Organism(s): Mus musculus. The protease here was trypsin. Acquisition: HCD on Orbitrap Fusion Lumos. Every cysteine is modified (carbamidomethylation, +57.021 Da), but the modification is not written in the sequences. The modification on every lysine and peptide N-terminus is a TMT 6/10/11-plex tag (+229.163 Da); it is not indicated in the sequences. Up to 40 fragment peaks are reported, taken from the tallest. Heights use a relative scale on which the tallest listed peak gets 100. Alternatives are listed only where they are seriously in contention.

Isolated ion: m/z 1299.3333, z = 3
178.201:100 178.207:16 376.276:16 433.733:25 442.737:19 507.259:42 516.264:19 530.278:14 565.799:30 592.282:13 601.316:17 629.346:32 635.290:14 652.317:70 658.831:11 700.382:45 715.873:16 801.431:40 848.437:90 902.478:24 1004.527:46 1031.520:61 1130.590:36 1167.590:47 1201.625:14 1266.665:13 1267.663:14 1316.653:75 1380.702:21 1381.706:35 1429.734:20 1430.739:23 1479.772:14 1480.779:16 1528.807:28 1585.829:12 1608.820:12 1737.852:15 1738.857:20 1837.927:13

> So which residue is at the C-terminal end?
Arginine, symbol R.

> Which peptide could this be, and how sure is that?
1. GENVATTEVADIVGLVDFVEEVNVYGVPVPGHEGR [very high]

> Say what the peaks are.
y8 at 848.44; b11 at 1316.65; y6 at 652.32; b8 at 1031.52; y11 at 1167.59; y10 at 1004.53; b5 at 700.38; b6 at 801.43; b9 at 1130.59; b4 at 629.35; b13 at 1528.81; b7 at 902.48; b12 iso1 at 1430.74; y13 at 1380.70; b12 at 1429.73; y16 iso1 at 1738.86; y14 iso1 at 1480.78; y16 at 1737.85; y14 at 1479.77; y6-NH3 at 635.29; b3 at 530.28; b10 at 1201.63; y12 iso1 at 1267.66; y12 at 1266.67; b14 at 1585.83; y15 at 1608.82

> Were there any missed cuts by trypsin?
None.

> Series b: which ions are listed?
b3, b4, b5, b6, b7, b8, b9, b10, b11, b12, b13 and b14.

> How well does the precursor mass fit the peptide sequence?
The computed m/z is 1299.3354; the error is therefore -1.6 ppm.